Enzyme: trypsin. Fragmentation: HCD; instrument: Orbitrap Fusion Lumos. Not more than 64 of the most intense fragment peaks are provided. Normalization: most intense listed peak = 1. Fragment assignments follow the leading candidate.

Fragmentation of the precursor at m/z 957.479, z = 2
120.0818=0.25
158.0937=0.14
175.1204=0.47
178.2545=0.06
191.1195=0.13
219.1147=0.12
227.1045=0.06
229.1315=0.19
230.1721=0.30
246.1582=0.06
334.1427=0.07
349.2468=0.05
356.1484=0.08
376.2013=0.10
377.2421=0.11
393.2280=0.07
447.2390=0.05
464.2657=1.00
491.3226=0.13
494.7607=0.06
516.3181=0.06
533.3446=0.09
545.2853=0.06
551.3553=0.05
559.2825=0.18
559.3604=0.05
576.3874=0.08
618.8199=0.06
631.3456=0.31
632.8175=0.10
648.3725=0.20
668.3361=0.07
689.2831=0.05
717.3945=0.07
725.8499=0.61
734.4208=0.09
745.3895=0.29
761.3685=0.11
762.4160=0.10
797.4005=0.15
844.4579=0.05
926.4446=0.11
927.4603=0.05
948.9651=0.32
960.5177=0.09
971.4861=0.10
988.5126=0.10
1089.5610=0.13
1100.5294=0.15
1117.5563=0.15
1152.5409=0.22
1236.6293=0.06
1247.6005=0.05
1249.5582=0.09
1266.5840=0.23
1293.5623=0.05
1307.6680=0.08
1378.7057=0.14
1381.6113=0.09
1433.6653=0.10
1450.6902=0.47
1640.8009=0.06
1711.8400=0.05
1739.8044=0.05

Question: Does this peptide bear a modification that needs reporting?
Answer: Yes. To report: a TMT 6/10/11-plex tag on the N-terminus.

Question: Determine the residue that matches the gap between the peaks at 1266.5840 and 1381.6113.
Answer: They sit 115.0273 apart, and that matches aspartate (D) (residue mass 115.0269).

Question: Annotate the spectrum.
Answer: 464.2657 -> y4, 725.8499 -> b10^2+, 175.1204 -> y1, 1450.6902 -> b10, 948.9651 -> precursor-NH3^2+, 631.3456 -> b3-NH3, 230.1721 -> tag ion, 745.3895 -> b4-NH3, 120.0818 -> immonium F, 1266.5840 -> y11, 1152.5409 -> y10, 648.3725 -> b3, 229.1315 -> y2-NH3, 559.2825 -> b7^2+, 797.4005 -> y7, 1100.5294 -> b7-NH3, 1117.5563 -> b7, 158.0937 -> y1-NH3, 191.1195 -> internal FA-CO, 1089.5610 -> a7, 219.1147 -> internal FA, 761.3685 -> b11^2+, 926.4446 -> y8, 377.2421 -> b1, 971.4861 -> b6-NH3, 1433.6653 -> b10-NH3, 632.8175 -> b8^2+, 762.4160 -> b4, 988.5126 -> b6, 376.2013 -> y3-NH3, 1249.5582 -> y11-NH3, 960.5177 -> a6, 1381.6113 -> y12, 533.3446 -> b2, 734.4208 -> a4, 356.1484 -> internal PEE, 668.3361 -> b9^2+, 334.1427 -> internal FAD, 393.2280 -> y3, 227.1045 -> internal PE, 516.3181 -> b2-NH3, 246.1582 -> y2, 349.2468 -> a1, 689.2831 -> internal PEEFAD, 447.2390 -> y4-NH3, 1247.6005 -> b8-NH3

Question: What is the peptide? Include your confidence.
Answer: [+229.1629]-FRDNPEEFADAFAR
Estimated probability: 0.99

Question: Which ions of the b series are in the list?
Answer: b1, b2, b3, b4, b6, b7, b8, b9, b10 and b11.

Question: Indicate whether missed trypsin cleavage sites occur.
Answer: No cut occurred after R2, so the count is 1.

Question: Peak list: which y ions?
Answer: y1, y2, y3, y4, y7, y8, y10, y11 and y12.

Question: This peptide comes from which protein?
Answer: Catalase-peroxidase (katG, Q24YU1), residues 387 to 400.